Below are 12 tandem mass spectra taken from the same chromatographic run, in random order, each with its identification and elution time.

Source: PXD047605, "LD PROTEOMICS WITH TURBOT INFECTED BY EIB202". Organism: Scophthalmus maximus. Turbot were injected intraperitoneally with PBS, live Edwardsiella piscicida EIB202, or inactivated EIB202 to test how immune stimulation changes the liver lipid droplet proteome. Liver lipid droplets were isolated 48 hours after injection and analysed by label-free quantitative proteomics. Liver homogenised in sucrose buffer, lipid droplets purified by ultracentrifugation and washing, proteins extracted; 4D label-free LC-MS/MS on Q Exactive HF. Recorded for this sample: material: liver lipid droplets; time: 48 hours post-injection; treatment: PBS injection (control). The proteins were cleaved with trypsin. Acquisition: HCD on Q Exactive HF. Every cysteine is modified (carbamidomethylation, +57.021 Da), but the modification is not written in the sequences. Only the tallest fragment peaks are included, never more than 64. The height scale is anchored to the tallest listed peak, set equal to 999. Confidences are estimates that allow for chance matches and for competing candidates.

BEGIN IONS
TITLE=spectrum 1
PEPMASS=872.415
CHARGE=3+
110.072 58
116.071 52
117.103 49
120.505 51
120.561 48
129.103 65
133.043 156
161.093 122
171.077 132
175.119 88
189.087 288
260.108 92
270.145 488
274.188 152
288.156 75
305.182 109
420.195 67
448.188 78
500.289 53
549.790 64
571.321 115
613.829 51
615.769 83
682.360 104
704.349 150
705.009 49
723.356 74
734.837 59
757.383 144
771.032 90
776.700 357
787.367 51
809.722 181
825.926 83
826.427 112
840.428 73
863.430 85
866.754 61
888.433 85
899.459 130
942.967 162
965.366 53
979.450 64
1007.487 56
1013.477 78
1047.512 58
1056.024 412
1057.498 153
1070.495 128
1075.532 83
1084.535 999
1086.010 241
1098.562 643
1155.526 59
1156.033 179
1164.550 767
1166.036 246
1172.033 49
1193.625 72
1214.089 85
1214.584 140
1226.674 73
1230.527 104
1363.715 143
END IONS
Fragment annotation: {"175.12": "y1+", "274.19": "y2+", "500.29": "y4+", "571.32": "y5+", "757.38": "y7+", "888.43": "y8+", "1098.56": "y10+", "549.79": "y10++", "1226.67": "y11+", "613.83": "y11++", "1363.72": "y12+", "682.36": "y12++", "825.93": "y15++", "899.46": "y16++", "942.97": "y17++", "1007.49": "y18++", "1056.02": "y19++", "1084.54": "y20++", "1164.55": "y21++", "776.70": "y21+++", "1214.09": "y22++", "809.72": "y22+++", "189.09": "b2+", "288.16": "b3+", "448.19": "b4+", "1047.51": "y19-NH3++", "1075.53": "y20-H2O++", "1155.53": "y21-H2O++", "1156.03": "y21-NH3++", "171.08": "b2-H2O+", "270.15": "b3-H2O+", "161.09": "a2+", "420.20": "a4+", "866.75": "prec-NH3+++", "260.11": "int. VC", "110.07": "immonium H", "133.04": "immonium C(cam)", "826.43": "y15++ M+1", "1214.58": "y22++ M+1"}
Candidate: STVCGPESFTADHKPLMGEAPEVR - 99%
tR = 32.1 min

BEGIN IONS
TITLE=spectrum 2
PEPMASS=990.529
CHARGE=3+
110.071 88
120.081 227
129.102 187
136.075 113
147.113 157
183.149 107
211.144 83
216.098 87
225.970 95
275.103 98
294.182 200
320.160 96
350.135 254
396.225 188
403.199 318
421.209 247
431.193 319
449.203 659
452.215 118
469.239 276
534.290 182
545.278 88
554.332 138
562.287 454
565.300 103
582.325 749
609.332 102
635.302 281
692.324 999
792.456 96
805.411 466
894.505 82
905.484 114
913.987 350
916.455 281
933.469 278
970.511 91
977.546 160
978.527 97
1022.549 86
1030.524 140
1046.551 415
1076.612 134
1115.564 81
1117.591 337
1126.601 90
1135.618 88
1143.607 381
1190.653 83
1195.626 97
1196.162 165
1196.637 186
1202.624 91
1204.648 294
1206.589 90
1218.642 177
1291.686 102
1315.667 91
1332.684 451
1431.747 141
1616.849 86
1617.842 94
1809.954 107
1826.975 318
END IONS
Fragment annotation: {"147.11": "y1+", "294.18": "y2+", "635.30": "y5+", "692.32": "y6+", "805.41": "y7+", "933.47": "y8+", "1046.55": "y9+", "1117.59": "y10+", "1218.64": "y11+", "1332.68": "y12+", "1431.75": "y13+", "1616.85": "y15+", "1826.98": "y17+", "913.99": "y17++", "1204.65": "y23++", "350.14": "b3+", "449.20": "b4+", "562.29": "b5+", "1030.52": "b10+", "1143.61": "b11+", "129.10": "y1-H2O+", "916.46": "y8-NH3+", "1315.67": "y12-NH3+", "1809.95": "y17-NH3+", "905.48": "y17-NH3++", "1195.63": "y23-H2O++", "275.10": "b2-H2O+", "431.19": "b4-H2O+", "421.21": "a4+", "534.29": "a5+", "183.15": "int. IP-CO", "211.14": "int. IP", "216.10": "int. NT", "320.16": "int. YGV", "396.23": "int. PLGQ", "469.24": "int. PGSIN", "582.33": "int. PGSINI", "609.33": "int. PLGQVN", "120.08": "immonium F", "136.08": "immonium Y", "1617.84": "y15+ M+1"}
Candidate: EYGVIPGSINIPLGQVNTALQLGPDEFK - 99%
tR = 81.6 min

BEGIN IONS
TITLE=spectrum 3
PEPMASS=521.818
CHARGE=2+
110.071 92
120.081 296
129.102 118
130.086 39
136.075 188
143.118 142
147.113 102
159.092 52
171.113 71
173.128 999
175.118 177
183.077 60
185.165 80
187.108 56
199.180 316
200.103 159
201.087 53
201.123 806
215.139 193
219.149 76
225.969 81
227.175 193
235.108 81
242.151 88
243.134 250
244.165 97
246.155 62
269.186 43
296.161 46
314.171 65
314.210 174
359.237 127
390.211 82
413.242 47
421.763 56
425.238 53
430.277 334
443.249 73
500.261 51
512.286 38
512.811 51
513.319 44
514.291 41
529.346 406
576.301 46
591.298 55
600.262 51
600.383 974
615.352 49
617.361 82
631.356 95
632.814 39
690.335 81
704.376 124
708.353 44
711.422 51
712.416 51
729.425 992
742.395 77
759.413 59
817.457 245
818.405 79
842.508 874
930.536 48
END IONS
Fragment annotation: {"175.12": "y1+", "246.16": "y2+", "359.24": "y3+", "430.28": "y4+", "529.35": "y5+", "600.38": "y6+", "729.43": "y7+", "842.51": "y8+", "421.76": "y8++", "201.12": "b2+", "314.21": "b3+", "443.25": "b4+", "514.29": "b5+", "711.42": "y7-H2O+", "413.24": "y8-NH3++", "425.24": "b4-H2O+", "173.13": "a2+", "512.81": "prec-H2O++", "143.12": "int. AV-CO", "171.11": "int. AV", "183.08": "int. EA-H2O", "199.18": "int. LL-CO", "201.09": "int. EA", "215.14": "int. LE-CO", "227.18": "int. LL", "242.15": "int. AVA", "243.13": "int. LE", "296.16": "int. LEA-H2O", "314.17": "int. LEA"}
Candidate: SLLEAVALAR - 99%
tR = 51.2 min

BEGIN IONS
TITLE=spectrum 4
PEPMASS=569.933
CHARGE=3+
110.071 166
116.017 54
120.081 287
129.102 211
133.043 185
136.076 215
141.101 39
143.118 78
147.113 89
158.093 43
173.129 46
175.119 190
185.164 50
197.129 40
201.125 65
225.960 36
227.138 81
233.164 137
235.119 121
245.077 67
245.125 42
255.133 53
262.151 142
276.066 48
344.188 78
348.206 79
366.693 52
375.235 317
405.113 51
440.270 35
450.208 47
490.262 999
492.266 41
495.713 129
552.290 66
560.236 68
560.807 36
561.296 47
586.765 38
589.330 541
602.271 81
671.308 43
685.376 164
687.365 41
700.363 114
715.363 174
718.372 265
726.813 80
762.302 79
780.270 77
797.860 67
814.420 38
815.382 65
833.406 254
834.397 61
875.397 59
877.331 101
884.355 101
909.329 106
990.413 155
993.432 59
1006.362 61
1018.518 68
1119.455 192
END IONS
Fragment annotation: {"175.12": "y1+", "262.15": "y2+", "375.24": "y3+", "490.26": "y4+", "589.33": "y5+", "718.37": "y6+", "833.41": "y7+", "993.43": "y8+", "797.86": "y13++", "348.21": "b3+", "552.29": "b5+", "715.36": "b6+", "875.40": "b7+", "990.41": "b8+", "495.71": "b8++", "1119.46": "b9+", "560.24": "b9++", "158.09": "y1-NH3+", "245.13": "y2-NH3+", "700.36": "y6-H2O+", "815.38": "y7-H2O+", "687.37": "a6+", "173.13": "int. LS-CO", "201.13": "int. LS", "235.12": "int. PH", "245.08": "int. DE", "276.07": "int. CD", "602.27": "int. PHFGY", "762.30": "int. PHFGYC", "110.07": "immonium H", "120.08": "immonium F", "133.04": "immonium C(cam)", "136.08": "immonium Y"}
Candidate: IPHFGYCDEVDLSR - 99%
tR = 36.5 min

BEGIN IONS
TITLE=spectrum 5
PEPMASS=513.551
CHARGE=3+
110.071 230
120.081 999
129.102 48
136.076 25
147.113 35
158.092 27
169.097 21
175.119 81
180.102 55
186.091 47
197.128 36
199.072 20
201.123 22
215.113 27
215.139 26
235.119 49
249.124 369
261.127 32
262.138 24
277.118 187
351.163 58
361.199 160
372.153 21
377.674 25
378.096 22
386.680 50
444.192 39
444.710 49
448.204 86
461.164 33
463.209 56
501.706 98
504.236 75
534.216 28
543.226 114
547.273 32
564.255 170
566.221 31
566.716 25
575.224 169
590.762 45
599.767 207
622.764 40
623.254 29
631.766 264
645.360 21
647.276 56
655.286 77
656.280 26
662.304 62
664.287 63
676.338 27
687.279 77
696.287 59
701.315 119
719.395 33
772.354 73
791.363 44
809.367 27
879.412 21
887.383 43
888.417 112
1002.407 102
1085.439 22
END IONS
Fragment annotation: {"175.12": "y1+", "463.21": "y3+", "564.26": "y4+", "701.32": "y5+", "351.16": "y5++", "772.35": "y6+", "386.68": "y6++", "887.38": "y7+", "444.19": "y7++", "1002.41": "y8+", "501.71": "y8++", "575.22": "y9++", "631.77": "y10++", "696.29": "y11++", "277.12": "b2+", "158.09": "y1-NH3+", "377.67": "y6-H2O++", "1085.44": "y9-CH4SO+", "543.23": "y9-CH4SO++", "566.22": "y9-H2O++", "566.72": "y9-NH3++", "599.77": "y10-CH4SO++", "622.76": "y10-H2O++", "623.25": "y10-NH3++", "664.29": "y11-CH4SO++", "687.28": "y11-H2O++", "249.12": "a2+", "261.13": "int. LM[+15.9949]", "378.10": "int. M[+15.9949]DD", "110.07": "immonium H", "120.08": "immonium F"}
Candidate: FELM[+15.9949]DDAHTCQR - 99%
Probably co-isolated: ESFDVGEDK/2 at m/z 513.22, with y1+ 147.11, y2+ 262.14, y4+ 448.20, y5+ 547.27, y6+ 662.30, y7+ 809.37
tR = 11.9 min

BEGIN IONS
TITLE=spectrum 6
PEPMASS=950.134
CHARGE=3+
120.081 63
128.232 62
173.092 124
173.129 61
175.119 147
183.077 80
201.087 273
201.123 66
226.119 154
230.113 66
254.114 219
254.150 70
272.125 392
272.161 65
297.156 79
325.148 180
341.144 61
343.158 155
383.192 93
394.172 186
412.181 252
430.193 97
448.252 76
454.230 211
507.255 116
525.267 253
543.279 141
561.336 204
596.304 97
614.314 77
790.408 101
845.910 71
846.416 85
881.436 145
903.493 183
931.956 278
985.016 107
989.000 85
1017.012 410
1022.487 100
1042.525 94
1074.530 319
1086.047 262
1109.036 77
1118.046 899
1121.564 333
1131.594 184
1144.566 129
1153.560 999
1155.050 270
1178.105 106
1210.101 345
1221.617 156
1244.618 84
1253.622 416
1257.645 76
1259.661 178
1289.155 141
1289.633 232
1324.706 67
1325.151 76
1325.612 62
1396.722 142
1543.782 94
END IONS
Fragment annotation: {"175.12": "y1+", "448.25": "y4+", "561.34": "y5+", "790.41": "y7+", "903.49": "y8+", "1131.59": "y10+", "1259.66": "y11+", "1396.72": "y12+", "1543.78": "y13+", "845.91": "y14++", "881.44": "y15++", "931.96": "y16++", "1017.01": "y18++", "1074.53": "y19++", "1118.05": "y20++", "1153.56": "y21++", "1210.10": "y22++", "1253.62": "y23++", "201.09": "b2+", "272.13": "b3+", "343.16": "b4+", "430.19": "b5+", "543.28": "b6+", "614.31": "b7+", "985.02": "y18-CH4SO++", "1042.53": "y19-CH4SO++", "1086.05": "y20-CH4SO++", "1109.04": "y20-H2O++", "1121.56": "y21-CH4SO++", "1144.57": "y21-H2O++", "1178.11": "y22-CH4SO++", "1221.62": "y23-CH4SO++", "1244.62": "y23-H2O++", "183.08": "b2-H2O+", "254.11": "b3-H2O+", "325.15": "b4-H2O+", "412.18": "b5-H2O+", "525.27": "b6-H2O+", "596.30": "b7-H2O+", "173.09": "a2+", "173.13": "int. SL-CO", "201.12": "int. SL", "230.11": "int. AAS", "254.15": "int. ASL-H2O", "272.16": "int. ASL", "120.08": "immonium F", "846.42": "y14++ M+1"}
Candidate: EAAASLASDGLTAM[+15.9949]FHQLDINDLSSVR - 99%
tR = 65.0 min

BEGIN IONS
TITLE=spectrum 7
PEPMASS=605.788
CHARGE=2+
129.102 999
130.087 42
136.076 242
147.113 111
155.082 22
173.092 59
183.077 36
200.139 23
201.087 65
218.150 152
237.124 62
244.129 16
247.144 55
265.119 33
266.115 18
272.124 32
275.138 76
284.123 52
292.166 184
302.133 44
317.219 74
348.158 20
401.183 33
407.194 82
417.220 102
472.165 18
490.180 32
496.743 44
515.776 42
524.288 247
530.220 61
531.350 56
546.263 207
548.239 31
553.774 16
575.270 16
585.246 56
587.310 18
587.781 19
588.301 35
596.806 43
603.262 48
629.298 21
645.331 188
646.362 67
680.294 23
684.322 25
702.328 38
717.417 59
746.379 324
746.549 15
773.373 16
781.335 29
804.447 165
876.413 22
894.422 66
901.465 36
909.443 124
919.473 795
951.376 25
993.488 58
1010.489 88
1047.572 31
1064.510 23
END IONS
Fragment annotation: {"417.22": "y4+", "546.26": "y5+", "645.33": "y6+", "746.38": "y7+", "909.44": "y8+", "1010.49": "y9+", "201.09": "b2+", "302.13": "b3+", "265.12": "y5-NH3++", "496.74": "y9-H2O++", "1064.51": "y10-NH3+", "183.08": "b2-H2O+", "284.12": "b3-H2O+", "548.24": "b5-H2O+", "173.09": "a2+", "136.08": "immonium Y"}
Candidate: EATYTVEGGQR - 99%
Probably co-isolated: YKDSADTIVAK/2 at m/z 605.82, with y1+ 147.11, y2+ 218.15, b2+ 292.17, y3+ 317.22, b3+ 407.19, y5+ 531.35, y7+ 717.42, b7+ 781.34, y8+ 804.45, b8+ 894.42, y9+ 919.47, b9+ 993.49, y10+ 1047.57
tR = 7.3 min

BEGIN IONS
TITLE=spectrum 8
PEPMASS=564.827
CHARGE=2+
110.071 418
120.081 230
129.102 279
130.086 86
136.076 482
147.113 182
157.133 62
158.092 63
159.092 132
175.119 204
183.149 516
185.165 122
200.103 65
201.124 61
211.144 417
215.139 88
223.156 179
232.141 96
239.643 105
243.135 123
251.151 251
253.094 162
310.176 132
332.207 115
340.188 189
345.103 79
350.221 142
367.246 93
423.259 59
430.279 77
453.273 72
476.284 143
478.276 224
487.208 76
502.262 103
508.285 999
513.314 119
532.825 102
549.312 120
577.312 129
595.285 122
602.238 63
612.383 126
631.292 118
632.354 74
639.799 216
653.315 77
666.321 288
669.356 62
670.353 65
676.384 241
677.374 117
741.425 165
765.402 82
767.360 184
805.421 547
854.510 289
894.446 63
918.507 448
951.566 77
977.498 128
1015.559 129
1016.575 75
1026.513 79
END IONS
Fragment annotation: {"175.12": "y1+", "232.14": "y2+", "430.28": "y4+", "577.31": "y5+", "676.38": "y6+", "805.42": "y7+", "918.51": "y8+", "1015.56": "y9+", "508.29": "y9++", "211.14": "b2+", "453.27": "b4+", "158.09": "y1-NH3+", "513.31": "y5-CH4SO+", "612.38": "y6-CH4SO+", "741.43": "y7-CH4SO+", "854.51": "y8-CH4SO+", "951.57": "y9-CH4SO+", "476.28": "y9-CH4SO++", "183.15": "a2+", "532.83": "prec-CH4SO++", "340.19": "int. PLE"}
Candidate: LPLEVM[+15.9949]VVGR - 99%
tR = 42.4 min

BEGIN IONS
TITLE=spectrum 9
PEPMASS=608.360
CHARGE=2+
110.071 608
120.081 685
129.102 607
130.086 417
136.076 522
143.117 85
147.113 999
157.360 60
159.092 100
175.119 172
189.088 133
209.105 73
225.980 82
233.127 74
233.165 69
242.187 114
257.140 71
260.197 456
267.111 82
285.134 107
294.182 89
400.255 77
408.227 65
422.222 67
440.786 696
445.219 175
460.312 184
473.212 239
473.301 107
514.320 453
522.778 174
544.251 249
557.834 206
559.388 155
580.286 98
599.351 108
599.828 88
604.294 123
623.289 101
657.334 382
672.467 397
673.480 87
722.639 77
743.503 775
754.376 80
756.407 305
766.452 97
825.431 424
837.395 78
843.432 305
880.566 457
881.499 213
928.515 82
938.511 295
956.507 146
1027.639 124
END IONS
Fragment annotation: {"147.11": "y1+", "260.20": "y2+", "460.31": "y4+", "559.39": "y5+", "672.47": "y6+", "743.50": "y7+", "880.57": "y8+", "440.79": "y8++", "1027.64": "y9+", "514.32": "y9++", "557.83": "y10++", "189.09": "b2+", "473.21": "b4+", "544.25": "b5+", "657.33": "b6+", "756.41": "b7+", "843.43": "b8+", "422.22": "b8++", "956.51": "b9+", "129.10": "y1-H2O+", "130.09": "y1-NH3+", "242.19": "y2-H2O+", "825.43": "b8-H2O+", "938.51": "b9-H2O+", "445.22": "a4+", "599.35": "prec-H2O++", "209.11": "int. HA", "257.14": "int. FH-CO", "285.13": "int. FH", "110.07": "immonium H", "120.08": "immonium F"}
Candidate: TSFHALVSILK - 99%
tR = 47.6 min

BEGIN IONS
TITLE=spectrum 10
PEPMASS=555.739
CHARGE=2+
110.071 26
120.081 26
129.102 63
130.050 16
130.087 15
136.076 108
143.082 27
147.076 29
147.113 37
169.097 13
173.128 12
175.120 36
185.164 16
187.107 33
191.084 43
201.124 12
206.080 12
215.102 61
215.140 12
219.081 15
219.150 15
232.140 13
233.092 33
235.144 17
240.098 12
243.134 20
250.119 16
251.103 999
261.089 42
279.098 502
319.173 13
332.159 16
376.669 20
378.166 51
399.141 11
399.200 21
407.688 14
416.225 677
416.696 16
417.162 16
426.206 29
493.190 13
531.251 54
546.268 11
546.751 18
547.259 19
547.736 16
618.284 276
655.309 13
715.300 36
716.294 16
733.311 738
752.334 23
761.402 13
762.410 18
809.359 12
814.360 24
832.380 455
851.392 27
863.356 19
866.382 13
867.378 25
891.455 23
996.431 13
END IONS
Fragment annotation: {"175.12": "y1+", "232.14": "y2+", "319.17": "y3+", "416.23": "y4+", "531.25": "y5+", "618.28": "y6+", "733.31": "y7+", "832.38": "y8+", "416.70": "y8++", "279.10": "b2+", "378.17": "b3+", "493.19": "b4+", "399.20": "y4-NH3+", "715.30": "y7-H2O+", "407.69": "y8-H2O++", "261.09": "b2-H2O+", "251.10": "a2+", "187.11": "int. VD-CO", "215.10": "int. VD", "417.16": "int. VDSD", "136.08": "immonium Y"}
Candidate: DYVDSDPSGR - 99%
tR = 7.7 min

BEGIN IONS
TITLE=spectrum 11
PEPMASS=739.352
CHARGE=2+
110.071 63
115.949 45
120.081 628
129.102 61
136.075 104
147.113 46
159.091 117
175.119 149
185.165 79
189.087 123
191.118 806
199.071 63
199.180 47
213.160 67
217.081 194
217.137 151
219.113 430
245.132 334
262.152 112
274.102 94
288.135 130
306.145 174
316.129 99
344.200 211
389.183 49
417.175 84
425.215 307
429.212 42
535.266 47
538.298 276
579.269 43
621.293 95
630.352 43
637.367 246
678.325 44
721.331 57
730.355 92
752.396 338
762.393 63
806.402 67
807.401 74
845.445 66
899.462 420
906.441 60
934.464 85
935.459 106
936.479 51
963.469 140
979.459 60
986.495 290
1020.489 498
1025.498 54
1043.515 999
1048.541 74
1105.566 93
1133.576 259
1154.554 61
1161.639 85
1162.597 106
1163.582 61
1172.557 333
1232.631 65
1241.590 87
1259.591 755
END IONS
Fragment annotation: {"175.12": "y1+", "262.15": "y2+", "425.22": "y3+", "538.30": "y4+", "637.37": "y5+", "752.40": "y6+", "899.46": "y7+", "986.50": "y8+", "1043.52": "y9+", "1172.56": "y10+", "1259.59": "y11+", "219.11": "b2+", "306.15": "b3+", "1025.50": "y9-H2O+", "1154.55": "y10-H2O+", "1241.59": "y11-H2O+", "621.29": "y11-H2O++", "288.14": "b3-H2O+", "417.18": "b4-H2O+", "191.12": "a2+", "185.17": "int. VI-CO", "189.09": "int. SE-CO", "199.07": "int. SE-H2O", "213.16": "int. VI", "217.08": "int. SE", "274.10": "int. SEG", "120.08": "immonium F", "136.08": "immonium Y"}
Candidate: AFSEGSFDVIYSR - 99%
tR = 46.6 min

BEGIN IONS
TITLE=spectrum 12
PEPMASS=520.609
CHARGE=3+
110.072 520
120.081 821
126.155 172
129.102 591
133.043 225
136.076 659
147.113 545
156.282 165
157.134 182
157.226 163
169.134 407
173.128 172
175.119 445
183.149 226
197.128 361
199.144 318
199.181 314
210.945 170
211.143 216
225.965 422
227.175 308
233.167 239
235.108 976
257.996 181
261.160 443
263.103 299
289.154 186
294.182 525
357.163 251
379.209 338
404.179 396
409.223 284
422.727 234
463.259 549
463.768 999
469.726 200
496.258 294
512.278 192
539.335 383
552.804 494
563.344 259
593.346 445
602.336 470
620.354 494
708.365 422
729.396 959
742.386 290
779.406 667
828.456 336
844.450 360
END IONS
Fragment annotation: {"175.12": "y1+", "620.35": "y6+", "379.21": "y7++", "844.45": "y8+", "422.73": "y8++", "496.26": "y9++", "552.80": "y10++", "602.34": "y11++", "357.16": "b3+", "133.04": "a1+", "110.07": "immonium H", "120.08": "immonium F"}
Candidate: CPVVIFSHGLGAFR - 99%
tR = 51.7 min